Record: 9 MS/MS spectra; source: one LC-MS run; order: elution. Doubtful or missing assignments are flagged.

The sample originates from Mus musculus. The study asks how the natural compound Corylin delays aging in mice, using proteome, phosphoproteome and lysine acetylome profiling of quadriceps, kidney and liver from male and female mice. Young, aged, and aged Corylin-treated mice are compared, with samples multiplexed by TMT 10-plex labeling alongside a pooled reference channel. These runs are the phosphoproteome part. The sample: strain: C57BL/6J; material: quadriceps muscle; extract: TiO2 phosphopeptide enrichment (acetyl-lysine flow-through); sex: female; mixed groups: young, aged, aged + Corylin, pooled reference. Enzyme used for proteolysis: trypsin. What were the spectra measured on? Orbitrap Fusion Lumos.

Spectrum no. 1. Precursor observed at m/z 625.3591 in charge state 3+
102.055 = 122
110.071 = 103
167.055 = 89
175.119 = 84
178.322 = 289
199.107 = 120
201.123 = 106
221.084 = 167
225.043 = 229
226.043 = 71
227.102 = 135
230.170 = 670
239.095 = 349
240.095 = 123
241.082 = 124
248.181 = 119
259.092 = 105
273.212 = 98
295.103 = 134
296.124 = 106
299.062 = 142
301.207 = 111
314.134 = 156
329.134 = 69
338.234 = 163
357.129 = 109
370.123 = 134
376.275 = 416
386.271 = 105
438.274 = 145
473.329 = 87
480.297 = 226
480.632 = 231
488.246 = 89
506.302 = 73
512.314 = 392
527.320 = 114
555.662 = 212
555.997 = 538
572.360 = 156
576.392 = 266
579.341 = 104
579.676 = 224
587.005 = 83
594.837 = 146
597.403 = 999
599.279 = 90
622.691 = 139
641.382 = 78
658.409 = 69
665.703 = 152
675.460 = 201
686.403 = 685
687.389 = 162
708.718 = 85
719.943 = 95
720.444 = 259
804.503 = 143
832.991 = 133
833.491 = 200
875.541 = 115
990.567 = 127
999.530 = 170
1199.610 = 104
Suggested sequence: (tmt)-SGS(ph)TK(tmt)AEVTVK(tmt)
How sure: 40%
Lower-ranked matches: (tmt)-S(ph)GSTK(tmt)AEVTVK(tmt) (35%); (tmt)-SGST(ph)K(tmt)AEVTVK(tmt) (25%)
The peaks do not settle the modification site.
Fragment ions under the best match:
y1: 376.275
y3: 576.392
y4: 675.460
y4²⁺: 338.234
y5: 804.503
y6: 875.541
y6²⁺: 438.274
b5: 999.530
b7: 1199.610
Imm-E: 102.055
cleaved tag: 230.170

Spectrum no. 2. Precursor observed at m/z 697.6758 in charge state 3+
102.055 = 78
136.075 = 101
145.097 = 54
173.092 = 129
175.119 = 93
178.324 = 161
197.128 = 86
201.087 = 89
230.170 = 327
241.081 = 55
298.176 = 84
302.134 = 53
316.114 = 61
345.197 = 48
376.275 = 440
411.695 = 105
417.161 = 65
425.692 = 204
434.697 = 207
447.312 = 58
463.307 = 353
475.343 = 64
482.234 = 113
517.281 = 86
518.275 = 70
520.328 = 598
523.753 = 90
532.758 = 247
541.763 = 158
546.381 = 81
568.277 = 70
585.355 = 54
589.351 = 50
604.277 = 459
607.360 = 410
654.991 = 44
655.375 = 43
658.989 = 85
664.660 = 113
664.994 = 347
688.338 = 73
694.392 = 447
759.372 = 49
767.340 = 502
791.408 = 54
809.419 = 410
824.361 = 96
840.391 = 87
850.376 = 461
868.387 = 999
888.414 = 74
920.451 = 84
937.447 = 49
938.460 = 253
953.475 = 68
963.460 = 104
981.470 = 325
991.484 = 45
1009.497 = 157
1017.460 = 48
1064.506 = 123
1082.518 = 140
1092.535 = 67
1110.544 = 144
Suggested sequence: (tmt)-DSGDYTITAEN(deam)SSGSK(tmt)
How sure: 99%
Formula: C81[13C]8H141N19[15N]2O36
Theoretical neutral mass: 2090.0057 Da
Fragment ions:
y1: 376.275
y2: 463.307
y3: 520.328
y4: 607.360
y5: 694.392
y6: 809.419
y7: 938.460
y8: 1009.497
y9: 1110.544
b1: 345.197
b4: 604.277
b5: 767.340
b6: 868.387
b7: 981.470
b8: 1082.518
y4-H2O: 589.351
y6-H2O: 791.408
y7-H2O: 920.451
y8-H2O: 991.484
y9-H2O: 1092.535
b6-H2O: 850.376
b7-H2O: 963.460
b8-H2O: 1064.506
a6: 840.391
a7: 953.475
int(TA-CO): 145.097
int(TA): 173.092
int(AE): 201.087
int(TAE): 302.134
int(AEN(deam)): 316.114
int(TAEN(deam)): 417.161
Imm-E: 102.055
Imm-Y: 136.075
cleaved tag: 230.170

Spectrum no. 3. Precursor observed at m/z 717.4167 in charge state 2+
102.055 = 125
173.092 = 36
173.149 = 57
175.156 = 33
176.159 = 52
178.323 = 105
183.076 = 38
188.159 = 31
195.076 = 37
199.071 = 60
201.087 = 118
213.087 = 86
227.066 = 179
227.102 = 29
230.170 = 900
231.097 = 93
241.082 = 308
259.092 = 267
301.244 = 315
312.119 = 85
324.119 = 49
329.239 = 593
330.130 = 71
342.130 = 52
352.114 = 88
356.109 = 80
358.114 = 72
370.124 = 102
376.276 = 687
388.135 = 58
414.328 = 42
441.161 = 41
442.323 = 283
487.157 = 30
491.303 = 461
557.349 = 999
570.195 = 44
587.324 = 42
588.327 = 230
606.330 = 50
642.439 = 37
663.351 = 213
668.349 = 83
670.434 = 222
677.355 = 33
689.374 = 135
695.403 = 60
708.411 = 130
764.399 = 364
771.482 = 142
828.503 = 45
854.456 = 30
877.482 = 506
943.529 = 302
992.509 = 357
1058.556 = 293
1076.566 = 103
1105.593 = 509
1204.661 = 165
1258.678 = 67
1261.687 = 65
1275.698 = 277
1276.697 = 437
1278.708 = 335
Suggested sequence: (tmt)-VIDLTGDDK(tmt)
How sure: 99%
Formula: C57[13C]8H110N12[15N]2O21
Theoretical neutral mass: 1432.8179 Da
Fragment ions:
y1: 376.276
y2: 491.303
y3: 606.330
y4: 663.351
y5: 764.399
y6: 877.482
y7: 992.509
y8: 1105.593
b1: 329.239
b2: 442.323
b3: 557.349
b4: 670.434
b5: 771.482
b6: 828.503
b7: 943.529
b8: 1058.556
a1: 301.244
a2: 414.328
a4: 642.439
precursor-H2O²⁺: 708.411
cleaved tag: 230.170

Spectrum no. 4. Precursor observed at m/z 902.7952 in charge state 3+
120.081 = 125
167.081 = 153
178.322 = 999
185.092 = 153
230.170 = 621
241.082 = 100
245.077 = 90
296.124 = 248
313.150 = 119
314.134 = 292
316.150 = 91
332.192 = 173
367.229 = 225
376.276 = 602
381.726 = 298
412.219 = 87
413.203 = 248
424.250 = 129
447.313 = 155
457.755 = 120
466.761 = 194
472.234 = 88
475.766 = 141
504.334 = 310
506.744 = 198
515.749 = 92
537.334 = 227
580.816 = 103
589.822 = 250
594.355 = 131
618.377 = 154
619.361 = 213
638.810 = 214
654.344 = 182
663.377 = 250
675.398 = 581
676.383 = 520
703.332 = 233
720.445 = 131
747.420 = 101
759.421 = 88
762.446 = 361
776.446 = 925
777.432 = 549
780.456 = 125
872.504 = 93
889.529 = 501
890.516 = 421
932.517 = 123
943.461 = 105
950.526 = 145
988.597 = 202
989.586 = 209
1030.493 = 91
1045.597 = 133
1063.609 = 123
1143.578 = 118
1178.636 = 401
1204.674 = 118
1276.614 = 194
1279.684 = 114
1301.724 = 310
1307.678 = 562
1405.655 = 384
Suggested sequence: (tmt)-HGIGSVT(ph)SIDEPSQVITGN(deam)QK(tmt)
How sure: 65%
Lower-ranked matches: (tmt)-HGIGSVT(ph)SIDEPSQ(deam)VITGNQK(tmt) (15%); (tmt)-HGIGS(ph)VTSIDEPSQVITGNQK(tmt) with an M+1 precursor (10%)
Fragment ions under the best match:
y1: 376.276
y2: 504.334
y3: 619.361
y4: 676.383
y5: 777.432
y6: 890.516
y7: 989.586
y9: 1204.674
y10: 1301.724
b1: 367.229
b2: 424.250
b3: 537.334
b4: 594.355
b6: 780.456
b10: 1276.614
b10²⁺: 638.810
b11: 1405.655
b11²⁺: 703.332
y5-H2O: 759.421
y6-H2O: 872.504
b5-H2O: 663.377
b5-H2O²⁺: 332.192
b6-H2O: 762.446
b6-H2O²⁺: 381.726
b7-H2O: 943.461
b7-H2O²⁺: 472.234
b8-H3PO4: 950.526
b8-H2O: 1030.493
b8-H3PO4²⁺: 475.766
b8-H2O²⁺: 515.749
b9-H3PO4: 1063.609
b9-H2O: 1143.578
b10-H3PO4: 1178.636
b10-H3PO4²⁺: 589.822
b11-H3PO4: 1307.678
b11-H3PO4²⁺: 654.344
int(PS-H2O): 167.081
int(PS): 185.092
int(DE): 245.077
int(EPS-H2O): 296.124
int(PSQ): 313.150
int(EPS): 314.134
int(SID): 316.150
int(PSQV): 412.219
cleaved tag: 230.170

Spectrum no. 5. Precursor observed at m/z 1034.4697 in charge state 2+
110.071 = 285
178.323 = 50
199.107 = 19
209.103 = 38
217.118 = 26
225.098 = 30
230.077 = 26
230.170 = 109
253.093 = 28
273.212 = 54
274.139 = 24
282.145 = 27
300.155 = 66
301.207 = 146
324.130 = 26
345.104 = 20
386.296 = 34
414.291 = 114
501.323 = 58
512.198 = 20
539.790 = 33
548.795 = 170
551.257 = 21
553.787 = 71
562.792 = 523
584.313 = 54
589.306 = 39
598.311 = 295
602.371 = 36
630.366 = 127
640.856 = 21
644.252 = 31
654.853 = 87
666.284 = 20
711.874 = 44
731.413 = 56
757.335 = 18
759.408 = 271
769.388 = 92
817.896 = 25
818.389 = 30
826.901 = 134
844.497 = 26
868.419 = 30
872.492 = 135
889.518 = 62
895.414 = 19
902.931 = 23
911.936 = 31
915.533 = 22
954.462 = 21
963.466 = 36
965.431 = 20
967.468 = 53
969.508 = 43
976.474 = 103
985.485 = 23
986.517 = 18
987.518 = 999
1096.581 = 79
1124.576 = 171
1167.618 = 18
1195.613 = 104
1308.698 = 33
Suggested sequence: (tmt)-AISEELDHALNDMTS(ph)I
How sure: 65%
Lower-ranked matches: (tmt)-AISEELDHALNDMT(ph)SI (35%)
The peaks do not settle the modification site.
Fragment ions under the best match:
b1: 301.207
b2: 414.291
b3: 501.323
b4: 630.366
b5: 759.408
b6: 872.492
b7: 987.518
b8: 1124.576
b8²⁺: 562.792
b9: 1195.613
b9²⁺: 598.311
b10: 1308.698
b10²⁺: 654.853
b11²⁺: 711.874
b12²⁺: 769.388
b7-H2O: 969.508
b8-H2O²⁺: 553.787
b9-H2O²⁺: 589.306
a1: 273.212
a2: 386.296
a4: 602.371
a5: 731.413
a6: 844.497
a8: 1096.581
a9: 1167.618
precursor-H3PO4²⁺: 985.485
int(HA): 209.103
int(DH-CO): 225.098
int(ND): 230.077
int(DH): 253.093
int(DHA): 324.130
Imm-H: 110.071
cleaved tag: 230.170

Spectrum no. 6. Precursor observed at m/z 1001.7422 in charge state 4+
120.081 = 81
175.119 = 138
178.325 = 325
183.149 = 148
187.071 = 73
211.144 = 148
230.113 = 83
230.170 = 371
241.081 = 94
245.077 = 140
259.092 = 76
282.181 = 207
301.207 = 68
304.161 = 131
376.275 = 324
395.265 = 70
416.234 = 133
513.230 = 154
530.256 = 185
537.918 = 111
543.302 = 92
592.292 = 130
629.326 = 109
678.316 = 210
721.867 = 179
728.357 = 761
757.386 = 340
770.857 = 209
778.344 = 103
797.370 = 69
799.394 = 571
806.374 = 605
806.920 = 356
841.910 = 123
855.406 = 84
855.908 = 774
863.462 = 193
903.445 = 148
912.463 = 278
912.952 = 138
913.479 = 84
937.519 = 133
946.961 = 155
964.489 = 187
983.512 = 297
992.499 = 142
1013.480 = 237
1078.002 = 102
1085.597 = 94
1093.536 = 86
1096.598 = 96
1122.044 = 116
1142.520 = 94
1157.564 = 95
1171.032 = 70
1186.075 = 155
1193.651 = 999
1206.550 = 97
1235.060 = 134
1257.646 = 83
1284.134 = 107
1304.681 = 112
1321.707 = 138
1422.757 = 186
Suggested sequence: (tmt)-ADS(ph)K(tmt)QN(deam)GDANAVLSDEEGAGLTQPLALAPTPEER
How sure: 85%
Formula: C160[13C]8H274N43[15N]2O65P
Theoretical neutral mass: 4002.9465 Da
Fragment ions:
y1: 175.119
y2: 304.161
y4: 530.256
y6: 728.357
y7: 799.394
y9: 983.512
y10: 1096.598
y11: 1193.651
y12: 1321.707
y13: 1422.757
b1: 301.207
b2: 416.234
b6²⁺: 592.292
b8²⁺: 678.316
b10²⁺: 770.857
b11²⁺: 806.374
b12²⁺: 855.908
b15²⁺: 1013.480
b16²⁺: 1078.002
b17²⁺: 1142.520
b18²⁺: 1171.032
b19²⁺: 1206.550
b20²⁺: 1235.060
y4-NH3: 513.230
y12-NH3: 1304.681
b6-H3PO4: 1085.597
b6-H3PO4²⁺: 543.302
b8-H3PO4: 1257.646
b8-H3PO4²⁺: 629.326
b10-H3PO4²⁺: 721.867
b11-H3PO4²⁺: 757.386
b11-H2O²⁺: 797.370
b12-H3PO4²⁺: 806.920
b13-H3PO4²⁺: 863.462
b13-H2O²⁺: 903.445
b14-H2O²⁺: 946.961
b15-H3PO4²⁺: 964.489
b17-H3PO4²⁺: 1093.536
b18-H3PO4²⁺: 1122.044
b19-H3PO4²⁺: 1157.564
b20-H3PO4²⁺: 1186.075
int(PL-CO): 183.149
int(DA): 187.071
int(PL): 211.144
int(TQ): 230.113
int(EE-H2O): 241.081
int(DE): 245.077
int(EE): 259.092
int(PLA): 282.181
int(PLAL): 395.265
cleaved tag: 230.170

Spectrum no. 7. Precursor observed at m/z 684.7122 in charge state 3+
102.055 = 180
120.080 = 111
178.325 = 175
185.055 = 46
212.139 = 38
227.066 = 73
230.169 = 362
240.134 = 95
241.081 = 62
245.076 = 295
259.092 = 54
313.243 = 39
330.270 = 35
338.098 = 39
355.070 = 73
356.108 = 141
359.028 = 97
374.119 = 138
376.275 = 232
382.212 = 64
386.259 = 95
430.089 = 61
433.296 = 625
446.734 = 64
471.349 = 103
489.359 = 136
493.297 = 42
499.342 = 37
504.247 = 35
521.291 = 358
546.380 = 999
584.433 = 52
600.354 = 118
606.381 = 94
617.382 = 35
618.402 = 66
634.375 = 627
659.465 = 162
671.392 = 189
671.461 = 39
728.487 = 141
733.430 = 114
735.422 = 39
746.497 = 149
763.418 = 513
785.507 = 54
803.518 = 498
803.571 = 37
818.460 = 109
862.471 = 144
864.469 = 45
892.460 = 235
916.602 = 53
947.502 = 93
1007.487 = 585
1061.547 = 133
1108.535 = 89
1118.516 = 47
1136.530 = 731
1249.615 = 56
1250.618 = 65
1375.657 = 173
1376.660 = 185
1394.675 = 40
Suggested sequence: (tmt)-SGFIEEDELGSILK(tmt)G
How sure: 99%
Formula: C86[13C]8H152N18[15N]2O30
Theoretical neutral mass: 2051.1192 Da
Fragment ions:
y2: 433.296
y3: 546.380
y4: 659.465
y5: 746.497
y6: 803.518
y7: 916.602
b3: 521.291
b4: 634.375
b5: 763.418
b6: 892.460
b7: 1007.487
b8: 1136.530
b9: 1249.615
y5-H2O: 728.487
y6-H2O: 785.507
b8-H2O: 1118.516
b11-H2O: 1375.657
a3: 493.297
a4: 606.381
a5: 735.422
a6: 864.469
a8: 1108.535
int(ED-H2O): 227.066
int(EE-H2O): 241.081
int(ED): 245.076
int(EE): 259.092
int(EED-H2O): 356.108
int(EED): 374.119
int(LK(tmt)): 471.349
int(ILK(tmt)): 584.433
int(SILK(tmt)): 671.461
Imm-E: 102.055
Imm-F: 120.080
cleaved tag: 230.169
b9 iso1: 1250.618
b11-H2O iso1: 1376.660

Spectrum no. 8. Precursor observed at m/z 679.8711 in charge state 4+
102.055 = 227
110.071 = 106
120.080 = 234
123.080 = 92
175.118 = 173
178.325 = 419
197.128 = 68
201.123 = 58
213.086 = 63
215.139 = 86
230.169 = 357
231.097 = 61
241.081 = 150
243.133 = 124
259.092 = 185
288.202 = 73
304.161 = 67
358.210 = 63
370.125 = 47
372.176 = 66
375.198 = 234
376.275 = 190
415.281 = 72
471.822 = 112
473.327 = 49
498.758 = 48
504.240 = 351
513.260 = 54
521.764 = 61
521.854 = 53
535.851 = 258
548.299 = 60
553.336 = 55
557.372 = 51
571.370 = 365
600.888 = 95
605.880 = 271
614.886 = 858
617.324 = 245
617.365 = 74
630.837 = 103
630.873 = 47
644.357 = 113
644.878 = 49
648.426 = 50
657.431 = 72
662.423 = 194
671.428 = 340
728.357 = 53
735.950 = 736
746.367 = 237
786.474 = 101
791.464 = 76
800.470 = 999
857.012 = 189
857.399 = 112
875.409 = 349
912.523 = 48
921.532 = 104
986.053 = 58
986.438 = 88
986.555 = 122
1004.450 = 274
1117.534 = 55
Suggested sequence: (tmt)-IK(tmt)ELQASIEELEEEIEAER
How sure: 75%
Fragment ions:
y1: 175.118
y2: 304.161
y3: 375.198
y4: 504.240
y5: 617.324
y6: 746.367
y7: 875.409
y8: 1004.450
y9: 1117.534
b3²⁺: 415.281
b4²⁺: 471.822
b5²⁺: 535.851
b6²⁺: 571.370
b7²⁺: 614.886
b8²⁺: 671.428
b9²⁺: 735.950
b10²⁺: 800.470
b11²⁺: 857.012
b12²⁺: 921.532
b13²⁺: 986.053
y6-H2O: 728.357
y7-H2O: 857.399
y8-H2O: 986.438
b7-H2O²⁺: 605.880
b8-H2O²⁺: 662.423
b10-H2O²⁺: 791.464
b12-H2O²⁺: 912.523
int(SI): 201.123
int(EL-CO): 215.139
int(EE-CO): 231.097
int(EE-H2O): 241.081
int(EL): 243.133
int(EE): 259.092
int(IEE): 372.176
Imm-E: 102.055
cleaved tag: 230.169
b13²⁺ iso1: 986.555

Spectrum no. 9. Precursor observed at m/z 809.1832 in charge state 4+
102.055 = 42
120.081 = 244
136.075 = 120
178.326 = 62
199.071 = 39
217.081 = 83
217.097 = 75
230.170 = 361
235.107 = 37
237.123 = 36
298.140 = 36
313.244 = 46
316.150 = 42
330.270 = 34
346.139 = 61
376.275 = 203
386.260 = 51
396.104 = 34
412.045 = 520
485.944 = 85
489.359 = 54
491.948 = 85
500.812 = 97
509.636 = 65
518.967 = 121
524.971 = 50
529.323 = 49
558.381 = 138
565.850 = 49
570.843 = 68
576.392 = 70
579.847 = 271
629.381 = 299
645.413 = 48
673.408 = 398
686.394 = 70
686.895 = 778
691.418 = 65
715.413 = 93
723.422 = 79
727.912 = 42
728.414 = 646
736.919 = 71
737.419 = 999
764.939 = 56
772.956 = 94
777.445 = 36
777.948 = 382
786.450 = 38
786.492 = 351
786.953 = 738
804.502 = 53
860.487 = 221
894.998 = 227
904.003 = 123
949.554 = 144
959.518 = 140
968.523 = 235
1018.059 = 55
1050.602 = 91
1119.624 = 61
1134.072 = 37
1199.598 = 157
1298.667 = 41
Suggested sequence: (tmt)-K(tmt)VNAEGTVDTVFSEVC(mmts)TYLDS(-h2o)LK(tmt)
How sure: 70%
Lower-ranked matches: (tmt)-K(tmt)VNAEGTVDTVFSEVC(mmts)TYLD(-h2o)SLK(tmt) (20%)
The peaks do not settle the modification site.
Fragment ions under the best match:
y1: 376.275
y2: 489.359
y3: 558.381
y4: 673.408
y5: 786.492
y6: 949.554
y7: 1050.602
y8: 1199.598
y9: 1298.667
b5²⁺: 500.812
b6²⁺: 529.323
b7²⁺: 579.847
b8²⁺: 629.381
b9²⁺: 686.895
b10²⁺: 737.419
b11²⁺: 786.953
b12²⁺: 860.487
b13²⁺: 904.003
b14²⁺: 968.523
b15²⁺: 1018.059
b7-H2O²⁺: 570.843
b10-H2O²⁺: 728.414
b11-H2O²⁺: 777.948
b13-H2O²⁺: 894.998
b14-H2O²⁺: 959.518
b17-H2O²⁺: 1134.072
int(DT-H2O): 199.071
int(DT): 217.081
int(FS-H2O): 217.097
int(FS): 235.107
int(LDS(-h2o)): 298.140
int(TVD): 316.150
Imm-E: 102.055
Imm-F: 120.081
Imm-Y: 136.075
cleaved tag: 230.170